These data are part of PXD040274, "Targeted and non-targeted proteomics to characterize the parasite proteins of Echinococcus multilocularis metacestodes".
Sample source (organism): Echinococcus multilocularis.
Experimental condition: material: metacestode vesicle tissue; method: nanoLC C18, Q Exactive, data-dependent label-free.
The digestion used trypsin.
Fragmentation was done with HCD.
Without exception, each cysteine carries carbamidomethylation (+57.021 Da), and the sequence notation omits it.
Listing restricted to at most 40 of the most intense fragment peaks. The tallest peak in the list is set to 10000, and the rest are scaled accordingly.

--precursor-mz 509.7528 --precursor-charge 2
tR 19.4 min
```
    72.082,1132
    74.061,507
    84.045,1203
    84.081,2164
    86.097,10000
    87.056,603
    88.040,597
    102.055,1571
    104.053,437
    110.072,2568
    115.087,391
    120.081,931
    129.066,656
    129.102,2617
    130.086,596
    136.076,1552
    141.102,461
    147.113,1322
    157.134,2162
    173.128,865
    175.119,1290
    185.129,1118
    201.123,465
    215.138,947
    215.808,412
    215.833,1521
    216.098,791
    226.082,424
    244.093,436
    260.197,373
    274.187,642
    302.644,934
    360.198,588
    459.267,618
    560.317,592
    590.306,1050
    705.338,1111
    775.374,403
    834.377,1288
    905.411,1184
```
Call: IAEDMVNAR
How sure: 0.99
Calculated mass: 1017.4913 Da
Matched intensity: 53%
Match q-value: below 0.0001
From protein: glutamine--fructose-6-phosphate transaminase (isomerizing) (EmuJ_000097800, A0A087VYF2)
Position in protein: 555-563
Organism: Echinococcus multilocularis
Fragment assignments: 86.097 (imm(L/I)); 157.134 (a(2)); 102.055 (imm(E)); 175.119 (y(1)); 834.377 (y(7)); 84.045 (imm(E-H2O)); 905.411 (y(8)); 72.082 (imm(V)); 185.129 (b(2)); 705.338 (y(6)); 590.306 (y(5)); 459.267 (y(4)); 87.056 (imm(N)); 88.040 (imm(D)); 360.198 (y(3)); 104.053 (imm(M))